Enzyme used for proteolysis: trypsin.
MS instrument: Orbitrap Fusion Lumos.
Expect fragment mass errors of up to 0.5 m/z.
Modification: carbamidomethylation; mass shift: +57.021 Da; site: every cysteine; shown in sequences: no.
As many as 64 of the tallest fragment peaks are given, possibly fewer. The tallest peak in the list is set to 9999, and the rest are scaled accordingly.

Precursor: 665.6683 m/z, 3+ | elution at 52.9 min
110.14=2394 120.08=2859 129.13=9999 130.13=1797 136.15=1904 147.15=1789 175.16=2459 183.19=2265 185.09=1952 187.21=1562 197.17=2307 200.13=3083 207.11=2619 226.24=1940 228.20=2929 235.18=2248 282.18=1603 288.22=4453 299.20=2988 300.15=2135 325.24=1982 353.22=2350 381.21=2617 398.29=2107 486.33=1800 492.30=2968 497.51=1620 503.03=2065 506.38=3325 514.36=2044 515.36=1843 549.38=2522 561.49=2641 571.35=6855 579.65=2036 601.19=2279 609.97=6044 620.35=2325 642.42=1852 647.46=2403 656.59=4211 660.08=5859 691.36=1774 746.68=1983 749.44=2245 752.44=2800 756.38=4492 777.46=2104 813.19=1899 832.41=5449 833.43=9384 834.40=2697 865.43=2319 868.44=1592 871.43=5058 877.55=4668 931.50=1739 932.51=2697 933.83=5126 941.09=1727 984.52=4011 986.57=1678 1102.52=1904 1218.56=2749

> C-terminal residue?
R, arginine.

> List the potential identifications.
KLEDQYPHLDNAPGEIR
Conf.: 99%

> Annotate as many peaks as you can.
175.16 (y(1)), 288.22 (y(2)), 571.35 (y(5)), 642.42 (y(6)), 756.38 (y(7)), 871.43 (y(8)), 984.52 (y(9)), 561.49 (y(10)(2+)), 1218.56 (y(11)), 609.97 (y(11)(2+)), 691.36 (y(12)(2+)), 813.19 (y(14)(2+)), 877.55 (y(15)(2+)), 933.83 (y(16)(2+)), 486.33 (b(4)), 777.46 (b(6)), 506.38 (b(8)(2+)), 620.35 (b(10)(2+)), 868.44 (y(15)-18(2+)), 353.22 (b(3)-18), 752.44 (b(13)-18(2+)), 110.14 (H immonium), 136.15 (Y immonium)

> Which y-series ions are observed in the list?
y1, y2, y5, y6, y7, y8, y9, y10, y11, y12, y14, y15 and y16.

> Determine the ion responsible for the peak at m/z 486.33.
The signal at m/z 486.33 is annotated b(4): the first 4 residues (KLED), charge 1+.